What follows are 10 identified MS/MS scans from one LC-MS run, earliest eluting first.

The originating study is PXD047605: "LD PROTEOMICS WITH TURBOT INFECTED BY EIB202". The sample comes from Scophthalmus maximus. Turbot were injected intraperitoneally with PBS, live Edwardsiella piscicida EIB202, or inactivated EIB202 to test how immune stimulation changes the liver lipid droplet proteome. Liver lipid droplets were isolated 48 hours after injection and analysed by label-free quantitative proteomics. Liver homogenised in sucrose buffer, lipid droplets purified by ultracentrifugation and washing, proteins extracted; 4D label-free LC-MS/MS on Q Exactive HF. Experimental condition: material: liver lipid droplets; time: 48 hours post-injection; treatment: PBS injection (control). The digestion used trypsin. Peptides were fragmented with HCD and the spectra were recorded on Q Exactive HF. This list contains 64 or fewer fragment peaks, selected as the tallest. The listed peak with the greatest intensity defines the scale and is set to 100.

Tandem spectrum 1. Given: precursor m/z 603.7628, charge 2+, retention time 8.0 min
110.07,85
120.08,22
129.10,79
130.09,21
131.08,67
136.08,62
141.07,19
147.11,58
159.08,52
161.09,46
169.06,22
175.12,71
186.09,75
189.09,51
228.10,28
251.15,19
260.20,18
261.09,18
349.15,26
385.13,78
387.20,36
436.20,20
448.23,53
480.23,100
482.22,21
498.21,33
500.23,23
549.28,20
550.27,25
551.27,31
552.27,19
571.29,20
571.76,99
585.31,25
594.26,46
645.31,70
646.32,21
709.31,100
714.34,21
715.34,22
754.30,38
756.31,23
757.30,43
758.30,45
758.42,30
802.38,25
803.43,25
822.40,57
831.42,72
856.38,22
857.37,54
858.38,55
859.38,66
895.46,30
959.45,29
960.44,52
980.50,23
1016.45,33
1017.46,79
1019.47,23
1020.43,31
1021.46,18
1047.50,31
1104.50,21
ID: SC[Carbamidomethyl]HIC[Carbamidomethyl]LGM[Oxidation]GR (confident)
Fragment ions:
y6 709.31
y8^2 480.23
p-64^2 571.76
imm. H 110.07
b3 385.13
y1 175.12
y7 822.40
y8-64^2 448.23
b4 498.21
y8-64 895.46
y8 959.45
y4 436.20
y5 549.28

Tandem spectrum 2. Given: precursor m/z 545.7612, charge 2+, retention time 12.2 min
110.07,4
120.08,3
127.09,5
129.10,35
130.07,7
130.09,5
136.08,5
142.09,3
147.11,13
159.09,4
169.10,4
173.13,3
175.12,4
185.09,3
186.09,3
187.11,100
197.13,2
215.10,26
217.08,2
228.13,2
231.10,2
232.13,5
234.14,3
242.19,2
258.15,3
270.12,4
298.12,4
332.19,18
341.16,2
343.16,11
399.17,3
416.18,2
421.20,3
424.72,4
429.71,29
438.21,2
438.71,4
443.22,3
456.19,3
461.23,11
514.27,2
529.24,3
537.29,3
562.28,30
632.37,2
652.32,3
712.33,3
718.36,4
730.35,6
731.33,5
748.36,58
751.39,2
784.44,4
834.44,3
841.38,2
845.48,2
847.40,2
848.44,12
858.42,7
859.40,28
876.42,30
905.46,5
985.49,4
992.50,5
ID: DVQWTEGQK (confident)
Fragment ions:
a2 187.11
y6 748.36
y1-18 129.10
y7 876.42
y5 562.28
y7-18^2 429.71
y7-17 859.40
b2 215.10
y3 332.19
y1 147.11
y4 461.23
b3 343.16
y7-18 858.42
y6-18 730.35
y1-17 130.09
y6-17 731.33
y7^2 438.71
imm. W 159.09
y2-17 258.15
y4-18 443.22
b4 529.24
internal-GQ 186.09
internal-VQ 228.13
internal-TEGQ 416.18
internal-TE 231.10

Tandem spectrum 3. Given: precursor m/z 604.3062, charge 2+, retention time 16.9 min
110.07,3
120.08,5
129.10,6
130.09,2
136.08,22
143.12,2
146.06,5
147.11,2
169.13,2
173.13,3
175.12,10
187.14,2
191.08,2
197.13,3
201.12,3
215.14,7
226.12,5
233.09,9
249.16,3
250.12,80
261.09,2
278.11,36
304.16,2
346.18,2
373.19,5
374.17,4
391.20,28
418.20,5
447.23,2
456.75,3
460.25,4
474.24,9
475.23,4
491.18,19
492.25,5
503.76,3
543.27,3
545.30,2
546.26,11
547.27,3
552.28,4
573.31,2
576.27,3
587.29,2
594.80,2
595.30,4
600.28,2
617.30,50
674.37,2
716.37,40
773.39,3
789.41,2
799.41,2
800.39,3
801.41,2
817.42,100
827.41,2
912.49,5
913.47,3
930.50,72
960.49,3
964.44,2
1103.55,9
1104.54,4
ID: NYLTVAQNER (confident)
Fragment ions:
y7 817.42
a2 250.12
y8 930.50
y5 617.30
y6 716.37
b2 278.11
b3 391.20
imm. Y 136.08
y4 546.26
y1 175.12
b4-18 474.24
internal-LT 215.14
y8-18 912.49
b3-18 373.19
y3 418.20
b4 492.25
p-18^2 595.30
b3-17 374.17
y8-17 913.47
internal-TV 201.12
internal-TV-28 173.13
y7-17 800.39
internal-LT-18 197.13
y8-18^2 456.75
b5-18 573.31
y5-17 600.28
b2-17 261.09
y7-18 799.41
y2 304.16
internal-LT-28 187.14

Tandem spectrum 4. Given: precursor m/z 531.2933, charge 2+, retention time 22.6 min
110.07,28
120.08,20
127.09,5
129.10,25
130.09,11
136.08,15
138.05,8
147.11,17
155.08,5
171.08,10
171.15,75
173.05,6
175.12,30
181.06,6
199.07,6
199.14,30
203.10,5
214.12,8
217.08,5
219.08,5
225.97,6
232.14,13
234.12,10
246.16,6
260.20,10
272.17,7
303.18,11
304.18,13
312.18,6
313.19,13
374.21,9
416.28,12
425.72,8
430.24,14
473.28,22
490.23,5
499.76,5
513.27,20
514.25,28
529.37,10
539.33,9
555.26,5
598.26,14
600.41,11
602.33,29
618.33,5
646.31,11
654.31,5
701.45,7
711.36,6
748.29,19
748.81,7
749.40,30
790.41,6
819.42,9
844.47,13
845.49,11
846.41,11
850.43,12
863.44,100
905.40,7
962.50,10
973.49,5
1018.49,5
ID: VVNFEVQAR (confident)
Fragment ions:
y7 863.44
a2 171.15
b2 199.14
y6 749.40
y1 175.12
y5 602.33
y4 473.28
imm. F 120.08
b3 313.19
y7-17 846.41
y8 962.50
y3 374.21
internal-VN 214.12
y2 246.16
internal-VNFE 490.23
Apparently also in the isolation window: ESGSTAIGVLK [z=2] - y1 147.11, y2 260.20, y4 416.28, y5 529.37, y6 600.41, y7 701.45

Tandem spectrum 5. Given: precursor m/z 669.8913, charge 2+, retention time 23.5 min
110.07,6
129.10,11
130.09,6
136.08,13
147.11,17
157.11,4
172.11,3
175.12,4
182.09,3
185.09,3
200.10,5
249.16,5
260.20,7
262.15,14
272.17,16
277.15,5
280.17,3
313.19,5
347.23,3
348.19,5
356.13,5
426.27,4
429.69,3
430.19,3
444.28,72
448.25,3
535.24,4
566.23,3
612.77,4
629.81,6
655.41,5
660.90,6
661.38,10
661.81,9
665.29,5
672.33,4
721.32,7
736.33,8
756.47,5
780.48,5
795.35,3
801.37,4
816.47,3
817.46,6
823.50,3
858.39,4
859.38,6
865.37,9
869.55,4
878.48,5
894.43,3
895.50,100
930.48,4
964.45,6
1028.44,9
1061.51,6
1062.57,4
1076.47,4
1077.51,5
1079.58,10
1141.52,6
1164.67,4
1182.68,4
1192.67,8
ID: RPAITLQDPSIK (confident)
Fragment ions:
b8 895.50
y4 444.28
y1 147.11
y1-18 129.10
b10 1079.58
p-17^2 661.38
b11 1192.67
y2 260.20
y1-17 130.09
b7 780.48
b8-17 878.48
y4-18 426.27
y11 1182.68
y11-18 1164.67
y3 347.23
internal-PS 185.09
b8^2 448.25
Apparently also in the isolation window: QALYEAVEM[Oxidation]DR [z=2] - y1 175.12, b2 200.10, b3 313.19, y5 665.29, y6 736.33, y7 865.37, y8 1028.44, y9 1141.52

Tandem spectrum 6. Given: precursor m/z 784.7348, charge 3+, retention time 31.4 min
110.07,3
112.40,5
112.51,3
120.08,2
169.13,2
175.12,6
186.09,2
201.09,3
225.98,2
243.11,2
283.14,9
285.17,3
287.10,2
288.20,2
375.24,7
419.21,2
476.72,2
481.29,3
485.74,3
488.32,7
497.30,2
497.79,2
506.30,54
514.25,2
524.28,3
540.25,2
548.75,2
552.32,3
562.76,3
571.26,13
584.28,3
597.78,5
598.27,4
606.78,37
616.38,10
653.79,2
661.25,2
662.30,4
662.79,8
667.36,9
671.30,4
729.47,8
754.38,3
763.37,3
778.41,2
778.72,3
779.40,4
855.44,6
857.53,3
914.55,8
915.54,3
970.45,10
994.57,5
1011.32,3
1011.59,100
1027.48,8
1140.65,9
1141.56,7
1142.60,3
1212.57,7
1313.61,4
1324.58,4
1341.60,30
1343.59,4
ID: AGRPVADSTDGNAEPGQLQLSIR (confident)
Fragment ions:
y9 1011.59
y9^2 506.30
b13^2 606.78
b14 1341.60
b12^2 571.26
y5 616.38
b10 970.45
y10 1140.65
internal-PGQ 283.14
b7 667.36
y6 729.47
y8 914.55
b14-17^2 662.79
b11 1027.48
y3 375.24
b13 1212.57
y4 488.32
y1 175.12
b9 855.44
b13-18^2 597.78
y9-17 994.57
b13-17^2 598.27
b14-17 1324.58
a14 1313.61
b14^2 671.30
b14-18^2 662.30
p-18^3 778.72
b12-17^2 562.76
internal-AE 201.09
b5 481.29
b3 285.17
b10^2 485.74
b8 754.38
y7 857.53
internal-PGQLQ 524.28
b6 552.32
y9-18^2 497.30
b10-18^2 476.72
y9-17^2 497.79
b11^2 514.25
y2 288.20
internal-NA 186.09
b9-18^2 419.21
internal-GNA 243.11
internal-DGN 287.10

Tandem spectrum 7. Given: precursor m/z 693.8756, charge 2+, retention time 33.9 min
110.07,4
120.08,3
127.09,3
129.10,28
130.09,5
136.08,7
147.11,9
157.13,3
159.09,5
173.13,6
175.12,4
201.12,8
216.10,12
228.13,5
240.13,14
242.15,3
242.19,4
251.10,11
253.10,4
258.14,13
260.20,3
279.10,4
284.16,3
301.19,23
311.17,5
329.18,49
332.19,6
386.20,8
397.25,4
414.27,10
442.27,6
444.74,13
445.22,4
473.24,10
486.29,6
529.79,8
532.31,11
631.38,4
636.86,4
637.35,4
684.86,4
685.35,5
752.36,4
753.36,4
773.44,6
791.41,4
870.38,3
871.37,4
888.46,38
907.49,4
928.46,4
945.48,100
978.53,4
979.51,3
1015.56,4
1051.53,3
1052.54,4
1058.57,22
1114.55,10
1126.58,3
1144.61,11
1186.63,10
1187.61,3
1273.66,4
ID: LSGAIGPC[Carbamidomethyl]VSLNAK (confident)
Fragment ions:
y9 945.48
b4 329.18
y8 888.46
y1-18 129.10
a4 301.19
y10 1058.57
b3-18 240.13
y8^2 444.74
b3 258.14
internal-SGA 216.10
y5 532.31
y9^2 473.24
a5 414.27
y12 1186.63
y1 147.11
y10^2 529.79
b2 201.12
internal-SLNA 386.20
b5 442.27
a2 173.13
y3 332.19
b4-18 311.17
y1-17 130.09
internal-LN 228.13
y9-17 928.46
y13 1273.66
y6 631.38
y7 791.41
p-18^2 684.86
internal-GAI 242.15

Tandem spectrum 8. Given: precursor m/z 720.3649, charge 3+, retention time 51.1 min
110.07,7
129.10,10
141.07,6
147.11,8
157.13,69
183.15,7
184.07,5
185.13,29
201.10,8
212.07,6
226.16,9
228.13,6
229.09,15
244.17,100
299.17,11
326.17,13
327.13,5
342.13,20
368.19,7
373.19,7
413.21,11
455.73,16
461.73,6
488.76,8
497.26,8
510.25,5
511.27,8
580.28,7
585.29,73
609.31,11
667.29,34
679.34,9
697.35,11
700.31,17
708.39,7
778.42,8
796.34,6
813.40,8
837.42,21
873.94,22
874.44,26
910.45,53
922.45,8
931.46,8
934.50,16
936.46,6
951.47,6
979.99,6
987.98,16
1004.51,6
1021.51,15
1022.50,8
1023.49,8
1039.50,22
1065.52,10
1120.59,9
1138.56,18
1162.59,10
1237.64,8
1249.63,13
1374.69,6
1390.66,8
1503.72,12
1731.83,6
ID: ALNNPFQHVVEPLDPEDPK (confident)
Fragment ions:
y2 244.17
y5 585.29
a2 157.13
y8 910.45
internal-PLDPED 667.29
b2 185.13
y15^2 isotope 874.44
y9 1039.50
y15^2 873.94
internal-DPE 342.13
y10 1138.56
y6 700.31
y8^2 455.73
y17^2 987.98
internal-NN 229.09
b9 1021.51
internal-VEP 326.17
b11 1249.63
b3 299.17
internal-PFQHV 609.31
b4 413.21
y1-18 129.10
y2-18 226.16
b10 1120.59
y12-17^2 679.34
b9^2 511.27
b8 922.45
y1 147.11
y7 813.40
internal-NN-28 201.10
y11 1237.64
internal-PFQHVV 708.39
internal-PFQ 373.19
imm. H 110.07
b9-17 1004.51
b8^2 461.73
internal-LN 228.13
y12 1374.69
internal-PFQH 510.25

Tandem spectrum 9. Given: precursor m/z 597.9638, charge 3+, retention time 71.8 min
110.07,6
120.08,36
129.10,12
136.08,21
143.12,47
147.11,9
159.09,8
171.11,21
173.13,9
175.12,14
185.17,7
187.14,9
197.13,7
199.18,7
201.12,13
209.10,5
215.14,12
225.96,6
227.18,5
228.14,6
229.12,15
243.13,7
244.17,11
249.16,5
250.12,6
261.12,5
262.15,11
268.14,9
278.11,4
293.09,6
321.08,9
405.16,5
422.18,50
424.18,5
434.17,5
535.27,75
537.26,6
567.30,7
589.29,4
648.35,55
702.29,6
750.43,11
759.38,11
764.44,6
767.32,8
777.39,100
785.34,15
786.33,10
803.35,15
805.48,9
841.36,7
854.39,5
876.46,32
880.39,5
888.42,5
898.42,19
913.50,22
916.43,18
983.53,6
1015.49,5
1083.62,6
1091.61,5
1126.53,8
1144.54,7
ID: GLGTDEETLVEILC[Carbamidomethyl]SR (confident)
Fragment ions:
y6 777.39
y4 535.27
y5 648.35
y3 422.18
a2 143.12
y7 876.46
b2 171.11
b9-18 898.42
b9 916.43
internal-VE 229.12
b8-18 785.34
b8 803.35
y1 175.12
internal-VE-28 201.12
internal-TL 215.14
y6-18 759.38
y2 262.15
y4^2 268.14
internal-TL-28 187.14
b11-18 1126.53
internal-EI 243.13
internal-TL-18 197.13
internal-IL-28 199.18
b11 1144.54
b3 228.14
b7 702.29
b10 1015.49
y3-17 405.16
internal-IL 227.18

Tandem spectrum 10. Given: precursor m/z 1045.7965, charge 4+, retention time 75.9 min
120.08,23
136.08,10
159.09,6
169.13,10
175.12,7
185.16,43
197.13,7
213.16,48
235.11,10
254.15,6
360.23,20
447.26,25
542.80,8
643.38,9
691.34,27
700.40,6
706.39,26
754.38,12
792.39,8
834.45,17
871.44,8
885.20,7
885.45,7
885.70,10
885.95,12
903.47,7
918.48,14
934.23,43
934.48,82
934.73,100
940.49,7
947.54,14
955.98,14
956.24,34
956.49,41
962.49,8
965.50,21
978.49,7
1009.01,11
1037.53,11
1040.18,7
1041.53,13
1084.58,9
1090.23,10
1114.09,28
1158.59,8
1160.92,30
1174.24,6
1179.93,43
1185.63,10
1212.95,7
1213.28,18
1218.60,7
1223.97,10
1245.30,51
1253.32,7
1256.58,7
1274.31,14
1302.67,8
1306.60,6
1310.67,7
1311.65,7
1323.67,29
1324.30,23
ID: VIFSPVGPDGTEM[Oxidation]RPLQLPISPNAYADITHLQPGTLYR (fairly confident)
Fragment ions:
y34^3 1245.30
b2 213.16
y32^3 1179.93
a2 185.16
y17-18^2 956.49
y35^4 isotope 956.24
y31^3 1160.92
y20^2 1114.09
y6 706.39
b4 447.26
imm. F 120.08
y17^2 965.50
b3 360.23
y33^3 isotope 1213.28
y7 834.45
y35^4 955.98
y35^3 1274.31
y8 947.54
p-17^4 1041.53
y27^3 1037.53
y18^2 1009.01
internal-PV-28 169.13
internal-FS 235.11
y29^3 1090.23
imm. Y 136.08
y10 1185.63
y9 1084.58
b6 643.38
y9^2 542.80
internal-PV 197.13
y33^3 1212.95
y1 175.12
internal-PVG 254.15
b7 700.40